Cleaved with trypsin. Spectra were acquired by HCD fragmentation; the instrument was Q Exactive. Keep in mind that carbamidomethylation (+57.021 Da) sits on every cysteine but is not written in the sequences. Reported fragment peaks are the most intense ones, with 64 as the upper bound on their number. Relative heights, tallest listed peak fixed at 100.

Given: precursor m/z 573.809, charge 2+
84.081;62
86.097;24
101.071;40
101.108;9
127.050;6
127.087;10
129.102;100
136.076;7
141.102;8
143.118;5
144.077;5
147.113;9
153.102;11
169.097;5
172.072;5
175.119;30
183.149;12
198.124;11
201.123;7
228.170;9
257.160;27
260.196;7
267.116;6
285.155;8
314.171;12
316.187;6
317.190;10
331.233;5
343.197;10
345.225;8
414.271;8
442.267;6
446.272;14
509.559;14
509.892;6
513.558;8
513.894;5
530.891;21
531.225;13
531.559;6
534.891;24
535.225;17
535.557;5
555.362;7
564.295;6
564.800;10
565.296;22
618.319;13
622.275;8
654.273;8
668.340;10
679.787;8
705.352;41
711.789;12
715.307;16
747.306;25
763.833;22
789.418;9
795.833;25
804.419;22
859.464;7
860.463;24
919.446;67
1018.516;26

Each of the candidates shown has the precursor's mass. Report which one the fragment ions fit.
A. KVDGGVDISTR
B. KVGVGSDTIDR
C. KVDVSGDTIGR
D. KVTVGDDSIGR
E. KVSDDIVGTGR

Result: C, KVDVSGDTIGR.

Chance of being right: 0.99
Explained peaks: 175.12 -> y1+ | 345.23 -> y3+ | 446.27 -> y4+ | 618.32 -> y6+ | 705.35 -> y7+ | 804.42 -> y8+ | 919.45 -> y9+ | 1018.52 -> y10+ | 228.17 -> b2+ | 343.20 -> b3+ | 442.27 -> b4+ | 101.11 -> a1+ | 414.27 -> a4+ | 564.80 -> precursor-H2O++ | 565.30 -> precursor-NH3++ | 314.17 -> int(VDV) | 84.08 -> immonium K-NH3 | 86.10 -> immonium L/I